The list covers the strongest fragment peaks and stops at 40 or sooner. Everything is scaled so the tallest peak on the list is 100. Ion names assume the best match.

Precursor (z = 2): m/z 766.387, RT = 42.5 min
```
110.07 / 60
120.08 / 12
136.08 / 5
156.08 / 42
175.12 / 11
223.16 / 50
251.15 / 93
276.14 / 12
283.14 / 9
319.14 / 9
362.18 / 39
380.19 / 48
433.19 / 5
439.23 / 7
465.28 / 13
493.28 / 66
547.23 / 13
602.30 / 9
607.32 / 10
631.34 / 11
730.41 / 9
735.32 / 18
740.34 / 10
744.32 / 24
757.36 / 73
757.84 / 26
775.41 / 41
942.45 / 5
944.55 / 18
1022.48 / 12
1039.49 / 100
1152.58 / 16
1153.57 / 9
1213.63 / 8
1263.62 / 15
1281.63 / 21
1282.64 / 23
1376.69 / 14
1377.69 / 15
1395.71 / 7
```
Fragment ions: Imm-H (110.07), Imm-Y (136.08), y1 (156.08), a2 (223.16), b2 (251.15), internal PGQ (283.14), y2 (319.14), b3-H2O (362.18), b3 (380.19), y3 (433.19), internal PLNN (439.23), a4 (465.28), b4 (493.28), y4 (547.23), internal PLNNY (602.30), b11++ (607.32), y6-NH3 (740.34), y6 (757.36), b7 (775.41), y8 (942.45), y9-NH3 (1022.48), y9 (1039.49), y10 (1152.58), b11 (1213.63), y11-H2O (1263.62), y11 (1281.63), y11 13C (1282.64), b12 (1376.69), y12-NH3 (1377.69)
Peptide: HLELPGQPLNNYH - 0.99
Mods: none
Formula: C69H102N20O20
Calculated mass: 1530.7579 Da
Matched intensity: 84%
Order taken from the database: H1-L2, G6-Q7, P8-L9

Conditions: Biological source: Homo sapiens. Ions fragmented via HCD.